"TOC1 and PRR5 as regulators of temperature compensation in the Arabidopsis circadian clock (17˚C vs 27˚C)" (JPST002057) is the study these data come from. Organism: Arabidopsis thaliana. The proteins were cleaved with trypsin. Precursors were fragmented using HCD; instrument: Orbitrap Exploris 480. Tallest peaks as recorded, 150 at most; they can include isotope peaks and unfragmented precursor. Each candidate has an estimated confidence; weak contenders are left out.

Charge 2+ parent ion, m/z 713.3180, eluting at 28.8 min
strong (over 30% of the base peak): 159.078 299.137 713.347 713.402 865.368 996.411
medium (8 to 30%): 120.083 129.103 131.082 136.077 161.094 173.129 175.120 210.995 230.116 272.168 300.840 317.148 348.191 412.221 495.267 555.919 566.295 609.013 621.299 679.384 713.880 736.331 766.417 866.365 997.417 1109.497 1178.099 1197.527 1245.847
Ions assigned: 131.082 a2, 159.078 b2, 175.120 y1, 230.116 b3, 299.137 b4-H2O, 317.148 b4, 412.221 b5-H2O, 621.299 y6, 736.331 y7, 865.368 y8, 866.365 y8 M+1, 996.411 y9, 997.417 y9 M+1, 1109.497 y10
Peptide call: SAASIMEDSSNTGR (prob. 99%)
Modifications: none; Monoisotopic mass: 1424.6202 Da